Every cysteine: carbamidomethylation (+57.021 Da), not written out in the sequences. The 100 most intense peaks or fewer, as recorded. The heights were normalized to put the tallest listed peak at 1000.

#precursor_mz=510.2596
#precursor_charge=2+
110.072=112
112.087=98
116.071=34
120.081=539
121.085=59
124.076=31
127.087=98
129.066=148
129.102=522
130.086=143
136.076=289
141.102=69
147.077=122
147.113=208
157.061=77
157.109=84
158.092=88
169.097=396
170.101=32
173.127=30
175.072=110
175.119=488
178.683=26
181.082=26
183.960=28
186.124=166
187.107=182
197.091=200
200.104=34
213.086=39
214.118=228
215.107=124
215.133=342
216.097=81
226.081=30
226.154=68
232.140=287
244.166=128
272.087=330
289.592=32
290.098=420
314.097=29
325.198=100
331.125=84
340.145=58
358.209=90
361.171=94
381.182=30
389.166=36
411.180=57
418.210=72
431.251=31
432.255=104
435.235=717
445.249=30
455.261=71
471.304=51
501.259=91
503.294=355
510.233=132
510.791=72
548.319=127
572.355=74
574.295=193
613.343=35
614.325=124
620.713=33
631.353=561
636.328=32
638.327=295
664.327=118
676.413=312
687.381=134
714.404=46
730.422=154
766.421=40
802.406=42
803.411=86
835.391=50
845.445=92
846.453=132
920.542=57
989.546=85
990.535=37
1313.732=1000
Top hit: SSDVQASLGR
Est. probability: 0.99
Modified residues: none | Formula: C40H70N14O17 | Precursor error: +0.3 ppm | Share of listed intensity explained: 29% | Backbone bonds with an ion: 7 of 9 | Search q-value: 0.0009 | Taxon: Brachypodium distachyon | Observed mass: 1018.505 Da
Assigned peaks: 112.09 imm R-NH3, 147.08 a2, 157.06 b2-H2O, 157.11 y1-H2O, 158.09 y1-NH3, 175.07 b2, 175.12 y1, 232.14 y2, 272.09 b3-H2O, 290.10 b3, 361.17 a4, 389.17 b4, 432.26 y4, 501.26 parent-H2O++, 503.29 y5, 613.34 y6-H2O, 614.33 y6-NH3, 631.35 y6, 730.42 y7, 845.45 y8

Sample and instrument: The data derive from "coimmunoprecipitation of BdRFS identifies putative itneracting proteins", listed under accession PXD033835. Taxon: Brachypodium distachyon. Sample details: material: leaf; health: healthy; extract: co-immunoprecipitation eluate, in-gel trypsin digest. The proteins had been digested by trypsin. The mass spectrometer was Q Exactive HF. The software merged each recognised isotope cluster into one peak at charge 1.